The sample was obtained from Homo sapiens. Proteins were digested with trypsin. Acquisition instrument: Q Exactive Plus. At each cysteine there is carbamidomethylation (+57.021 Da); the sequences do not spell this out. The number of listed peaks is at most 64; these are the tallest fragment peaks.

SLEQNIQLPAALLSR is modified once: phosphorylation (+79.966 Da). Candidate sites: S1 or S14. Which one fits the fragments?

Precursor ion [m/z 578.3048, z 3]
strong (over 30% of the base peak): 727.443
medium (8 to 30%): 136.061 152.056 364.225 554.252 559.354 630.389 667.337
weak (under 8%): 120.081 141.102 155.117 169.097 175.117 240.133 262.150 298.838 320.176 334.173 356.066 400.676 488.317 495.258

Modification at S1 explains y7^2 at 364.225, y5 at 559.354 and y7 at 727.443; modification at S14 does not. With the modification at S1, the peptide reads S(ph)LEQNIQLPAALLSR.

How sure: 0.99
Assigned peaks: internal PA-CO = 141.102 | internal PA = 169.097 | y1 = 175.117 | internal PAA = 240.133 | y2 = 262.150 | y7^2 = 364.225 | y4 = 488.317 | b5-H3PO4 = 554.252 | y5 = 559.354 | y6 = 630.389 | b6-H3PO4 = 667.337 | y7 = 727.443